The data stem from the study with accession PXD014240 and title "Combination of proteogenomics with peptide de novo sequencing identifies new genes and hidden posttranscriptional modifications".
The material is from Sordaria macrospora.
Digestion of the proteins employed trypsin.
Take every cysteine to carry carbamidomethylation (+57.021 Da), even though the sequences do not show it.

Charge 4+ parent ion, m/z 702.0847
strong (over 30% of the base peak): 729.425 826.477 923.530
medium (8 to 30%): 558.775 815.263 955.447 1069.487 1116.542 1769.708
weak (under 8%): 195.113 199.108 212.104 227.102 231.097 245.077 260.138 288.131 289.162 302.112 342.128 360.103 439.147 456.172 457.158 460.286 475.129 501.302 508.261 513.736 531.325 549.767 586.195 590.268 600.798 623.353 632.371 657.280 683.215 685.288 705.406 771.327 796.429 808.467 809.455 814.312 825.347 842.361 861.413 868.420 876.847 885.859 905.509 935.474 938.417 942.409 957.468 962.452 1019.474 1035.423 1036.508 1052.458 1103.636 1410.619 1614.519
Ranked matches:
#1 SPDDNKNAINPEDDEDLPPPTAALTR (99%)
PTMs: none | Calculated mass: 2804.3101 Da | Protein match: Nudix hydrolase domain-containing protein (SMACR_02994, A0A8S8ZYE7) | Protein positions: 332-357
Identified fragments:
ion	m/z
internal-PP	195.113
internal-PT	199.108
internal-NP	212.104
internal-PE	227.102
internal-ED	245.077
internal-PED	342.128
internal-EDD	360.103
internal-NPED	456.172
internal-PEDD	457.158
y4	460.286
internal-DDED	475.129
y5	531.325
internal-PEDDE	586.195
y6	632.371
b6	657.280
y7	729.425
b7	771.327
y8-H2O	808.467
y8-NH3	809.455
b8-NH3	825.347
y8	826.477
b8	842.361
b16-NH3 2+	876.847
y9-H2O	905.509
y9	923.530
b9-NH3	938.417
b9	955.447
b10-NH3	1052.458
b10	1069.487
b13	1410.619
b16	1769.708